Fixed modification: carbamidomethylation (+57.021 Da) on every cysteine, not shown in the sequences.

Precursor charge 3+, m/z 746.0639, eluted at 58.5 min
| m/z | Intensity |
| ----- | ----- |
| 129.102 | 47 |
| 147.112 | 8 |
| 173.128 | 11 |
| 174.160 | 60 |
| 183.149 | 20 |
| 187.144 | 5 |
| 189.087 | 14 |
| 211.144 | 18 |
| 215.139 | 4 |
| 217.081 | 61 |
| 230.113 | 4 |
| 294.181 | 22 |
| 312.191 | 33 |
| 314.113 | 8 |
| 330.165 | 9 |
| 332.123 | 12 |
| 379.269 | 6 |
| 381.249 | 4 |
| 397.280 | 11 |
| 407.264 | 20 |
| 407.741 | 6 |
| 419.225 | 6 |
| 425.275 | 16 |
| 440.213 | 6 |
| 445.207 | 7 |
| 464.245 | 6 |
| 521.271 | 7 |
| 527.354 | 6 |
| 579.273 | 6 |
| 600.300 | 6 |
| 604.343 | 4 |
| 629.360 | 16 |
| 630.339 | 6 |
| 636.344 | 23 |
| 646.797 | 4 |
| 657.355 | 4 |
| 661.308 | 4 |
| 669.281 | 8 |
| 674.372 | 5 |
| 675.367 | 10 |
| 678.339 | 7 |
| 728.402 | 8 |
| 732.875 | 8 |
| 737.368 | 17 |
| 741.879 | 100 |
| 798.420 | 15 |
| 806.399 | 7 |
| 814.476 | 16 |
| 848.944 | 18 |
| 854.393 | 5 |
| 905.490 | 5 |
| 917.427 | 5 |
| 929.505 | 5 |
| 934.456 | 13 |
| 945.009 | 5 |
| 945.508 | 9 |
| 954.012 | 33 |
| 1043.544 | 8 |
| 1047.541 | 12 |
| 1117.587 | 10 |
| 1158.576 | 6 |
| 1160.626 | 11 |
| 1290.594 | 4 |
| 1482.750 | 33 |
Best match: SEIPLTIPAGVDNN[+0.9840]GKPIGTNK, 0.98
Modifications: deamidation on N14
Error: -2.1 ppm
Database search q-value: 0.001
Residues the ladder does not order: S1-E2, P8-V11, G15-K16, P17-I18, G19-N21
Interpreted peaks: 129.102 (y1-H2O); 147.112 (y1); 183.149 (int IP-CO); 187.144 (int LT-CO); 189.087 (a2); 211.144 (int IP); 215.139 (int LT); 217.081 (b2); 294.181 (int PLT-H2O); 312.191 (int PLT); 330.165 (b3); 407.741 (y8 2+); 419.225 (y4); 425.275 (int IPLT); 440.213 (int PAGVD); 629.360 (y6); 636.344 (y19 3+); 732.875 (y15-H2O 2+); 741.879 (y15 2+); 798.420 (y16 2+); 814.476 (y8); 848.944 (y17 2+); 905.490 (y18 2+); 929.505 (y9); 945.009 (y19-H2O 2+); 945.508 (y19-NH3 2+); 954.012 (y19 2+); 1043.544 (y10); 1158.576 (y11); 1482.750 (y15)

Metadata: The sample originates from Candida albicans. Recorded for this sample: strain: SC5314; material: biofilm-derived extracellular vesicles; medium: RPMI 1640 with HEPES; time: 48 h biofilm growth. Protease used: trypsin. Measurements were performed with Q Exactive HF as the instrument.